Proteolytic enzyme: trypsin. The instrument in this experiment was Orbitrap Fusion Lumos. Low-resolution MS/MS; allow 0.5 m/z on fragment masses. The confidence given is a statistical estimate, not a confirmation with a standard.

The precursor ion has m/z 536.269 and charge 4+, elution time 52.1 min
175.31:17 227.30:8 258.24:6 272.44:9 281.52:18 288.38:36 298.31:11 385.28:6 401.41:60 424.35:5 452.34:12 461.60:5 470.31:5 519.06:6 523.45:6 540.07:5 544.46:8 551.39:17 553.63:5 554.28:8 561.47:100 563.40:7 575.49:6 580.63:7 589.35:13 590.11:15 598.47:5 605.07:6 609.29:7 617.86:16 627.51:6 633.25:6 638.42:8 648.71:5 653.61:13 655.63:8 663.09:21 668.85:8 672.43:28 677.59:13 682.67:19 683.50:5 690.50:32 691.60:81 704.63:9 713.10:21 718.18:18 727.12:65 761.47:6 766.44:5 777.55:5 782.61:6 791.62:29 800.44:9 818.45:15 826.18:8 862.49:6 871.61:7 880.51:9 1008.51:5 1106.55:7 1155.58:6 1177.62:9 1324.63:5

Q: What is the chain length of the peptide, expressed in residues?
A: 19 residues.

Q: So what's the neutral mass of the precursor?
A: 2141.047 Da, which is the difference m/z − 1.00728 multiplied by 4.

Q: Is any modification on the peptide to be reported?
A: Yes, this peptide has carbamidomethylation on C16.

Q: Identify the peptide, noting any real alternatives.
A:
  AWGHVSKNPEAFGAEC(+57.02)LIR (99%)

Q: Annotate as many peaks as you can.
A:
ion	m/z
y1	175.31
y2	288.38
y3	401.41
y4	561.47
y4++	281.52
y5	690.50
y6	761.47
y7	818.45
y9++	519.06
b2	258.24
b4	452.34
b5	551.39
b6	638.42
b7	766.44
b8	880.51
b10	1106.55
b11	1177.62
b11++	589.35
b12	1324.63
b12++	663.09
b13++	691.60
b14++	727.12
b15++	791.62
b16++	871.61
y4-NH3	544.46
y5-H2O	672.43
y7-H2O	800.44
b13-H2O++	682.67
b14-H2O++	718.18
b15-H2O++	782.61
a4	424.35
a5	523.45

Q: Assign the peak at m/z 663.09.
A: Peak at m/z 663.09, assigned b12++: the first 12 residues (AWGHVSKNPEAF), charge 2+.